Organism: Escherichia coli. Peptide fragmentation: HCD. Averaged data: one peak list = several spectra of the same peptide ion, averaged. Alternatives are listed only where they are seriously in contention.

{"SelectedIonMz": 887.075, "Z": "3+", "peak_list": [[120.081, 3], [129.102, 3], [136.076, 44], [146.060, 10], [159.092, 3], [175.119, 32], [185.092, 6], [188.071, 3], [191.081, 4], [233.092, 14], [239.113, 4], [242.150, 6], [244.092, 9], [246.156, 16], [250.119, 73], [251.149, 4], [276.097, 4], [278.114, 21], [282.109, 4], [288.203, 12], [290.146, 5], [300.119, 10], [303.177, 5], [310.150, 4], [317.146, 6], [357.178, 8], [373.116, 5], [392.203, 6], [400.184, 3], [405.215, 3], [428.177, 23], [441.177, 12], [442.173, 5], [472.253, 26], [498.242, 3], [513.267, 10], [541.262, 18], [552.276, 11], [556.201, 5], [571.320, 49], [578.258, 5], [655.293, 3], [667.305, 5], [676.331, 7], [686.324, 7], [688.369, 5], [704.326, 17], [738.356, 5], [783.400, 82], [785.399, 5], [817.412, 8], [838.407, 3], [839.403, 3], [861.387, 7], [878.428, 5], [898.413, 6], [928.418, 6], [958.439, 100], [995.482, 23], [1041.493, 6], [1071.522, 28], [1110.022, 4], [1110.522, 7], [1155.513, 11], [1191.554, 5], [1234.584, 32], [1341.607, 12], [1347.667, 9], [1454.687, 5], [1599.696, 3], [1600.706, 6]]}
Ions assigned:
175.119 y1 +R
246.156 y2 +A
472.253 y4 +PE
571.320 y5 +V
783.400 y7 +PD
392.203 y7²⁺
898.413 y8 +D
995.482 y9 +P
498.242 y9²⁺
1155.513 y10 +C(+57.02)
578.258 y10²⁺
1341.607 y12 +SV
1454.687 y13 +I
1110.022 y20²⁺
1191.554 y21²⁺ +Y
278.114 b2 +NY
441.177 b3 +Y
556.201 b4 +D
250.119 a2
244.092 internal NE
251.149 internal HI
357.178 internal NEL
373.116 internal C(+57.02)PD
136.076 imm. Y
442.173 b3 M+1
1110.522 y20²⁺ M+1
Interpretation: NYYDVNELGHISVC(+57.02)PDPDVPEAR
Confidence in the match: 0.99
Alternative assignments: none
Modified residues: carbamidomethylation on C14
Theoretical neutral mass: 2658.2020 Da
Explained intensity: 52%
Taxon: Escherichia coli